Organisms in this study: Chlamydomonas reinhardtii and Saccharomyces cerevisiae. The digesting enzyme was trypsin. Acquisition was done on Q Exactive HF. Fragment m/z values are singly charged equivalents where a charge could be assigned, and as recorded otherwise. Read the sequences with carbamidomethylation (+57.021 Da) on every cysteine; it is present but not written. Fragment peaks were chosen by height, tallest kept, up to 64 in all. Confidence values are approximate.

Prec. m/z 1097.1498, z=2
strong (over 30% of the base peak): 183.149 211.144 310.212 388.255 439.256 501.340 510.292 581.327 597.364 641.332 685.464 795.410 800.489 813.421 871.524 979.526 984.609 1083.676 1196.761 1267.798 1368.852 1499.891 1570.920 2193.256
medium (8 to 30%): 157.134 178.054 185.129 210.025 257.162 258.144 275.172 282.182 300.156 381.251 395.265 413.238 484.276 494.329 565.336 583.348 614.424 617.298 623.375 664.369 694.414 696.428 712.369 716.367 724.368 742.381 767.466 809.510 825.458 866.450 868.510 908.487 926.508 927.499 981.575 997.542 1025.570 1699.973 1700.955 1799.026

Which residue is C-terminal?
K, that is, lysine.

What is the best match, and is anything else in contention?
AIPIVEAMTALVLADALLIQK
Posterior probability: 0.99
Next best: nothing close

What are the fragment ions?
m/z 157.134: a2
m/z 183.149: internal-IP-CO
m/z 185.129: b2
m/z 211.144: internal-IP
m/z 257.162: y2-H2O
m/z 258.144: y2-NH3
m/z 275.172: y2
m/z 282.182: b3
m/z 300.156: internal-VEA
m/z 310.212: internal-PIV
m/z 388.255: y3
m/z 395.265: b4
m/z 413.238: internal-IVEA
m/z 439.256: internal-PIVE
m/z 494.329: b5
m/z 501.340: y4
m/z 510.292: internal-PIVEA
m/z 614.424: y5
m/z 623.375: b6
m/z 641.332: internal-PIVEAM
m/z 685.464: y6
m/z 694.414: b7
m/z 800.489: y7
m/z 825.458: b8
m/z 871.524: y8
m/z 908.487: b9-H2O
m/z 926.508: b9
m/z 979.526: b10-H2O
m/z 984.609: y9
m/z 997.542: b10
m/z 1083.676: y10
m/z 1196.761: y11
m/z 1267.798: y12
m/z 1368.852: y13
m/z 1499.891: y14
m/z 1570.920: y15
m/z 1699.973: y16
m/z 1799.026: y17

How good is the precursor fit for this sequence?
The deviation from the calculated m/z of 1097.1500 is -0.2 ppm.

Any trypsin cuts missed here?
No, none.